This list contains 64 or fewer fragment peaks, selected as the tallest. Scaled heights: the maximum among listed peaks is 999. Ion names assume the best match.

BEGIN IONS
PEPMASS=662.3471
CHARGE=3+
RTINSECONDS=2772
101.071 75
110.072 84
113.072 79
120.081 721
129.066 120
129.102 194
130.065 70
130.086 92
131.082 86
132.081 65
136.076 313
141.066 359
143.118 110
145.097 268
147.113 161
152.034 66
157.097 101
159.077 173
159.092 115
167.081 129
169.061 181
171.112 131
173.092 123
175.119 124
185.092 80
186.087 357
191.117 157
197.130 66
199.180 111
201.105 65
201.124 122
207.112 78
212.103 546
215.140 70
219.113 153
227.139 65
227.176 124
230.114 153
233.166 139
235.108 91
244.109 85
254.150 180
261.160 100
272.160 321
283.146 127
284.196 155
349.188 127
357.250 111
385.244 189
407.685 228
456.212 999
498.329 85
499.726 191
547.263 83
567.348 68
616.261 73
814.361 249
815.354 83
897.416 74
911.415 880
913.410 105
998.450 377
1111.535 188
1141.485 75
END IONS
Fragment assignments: imm H = 110.072, imm F = 120.081, a_2 = 131.082, b_2-H2O = 141.066, int GL-CO = 143.118, int TA-CO = 145.097, int SP-CO = 157.097, b_2 = 159.077, int SP-H2O = 167.081, int GL = 171.112, int TA = 173.092, y_1 = 175.119, int SP = 185.092, int AF-CO = 191.117, int LT-H2O = 197.130, int LL-CO = 199.180, int LS = 201.124, b_3-H2O = 212.103, int LT = 215.140, int AF = 219.113, int LL = 227.176, b_3 = 230.114, int FL-CO = 233.166, int LTG-H2O = 254.150, int FL = 261.160, int LTG = 272.160, int GLL = 284.196, int LTGL = 385.244, y_7++ = 407.685, y_8++ = 456.212, y_9++ = 499.726, y_10-H2O++ = 547.263, y_5 = 616.261, y_7 = 814.361, y_8 = 911.415, y_9 = 998.450, y_10 = 1111.535
Best hit: GTAFLTGLLLSPPTSHGC(cam)R, probability 90%
Monoisotopic mass: 1984.0200 Da; Error: -0.3 ppm; Intensity explained: 73%; Backbone bonds with an ion: 8 of 18; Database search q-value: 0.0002; Protein match: Vitamin K-dependent protein Z (LOC106574654, A0A1S3MTM4); Protein's organism: Salmo salar; Precursor neutral mass: 1984.019 Da

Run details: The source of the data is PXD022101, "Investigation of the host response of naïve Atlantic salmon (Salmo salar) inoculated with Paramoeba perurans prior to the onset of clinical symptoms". Sample organism: Salmo salar. Experimental condition: material: blood serum. Protease: trypsin. Fragmentation: HCD; instrument: Q Exactive.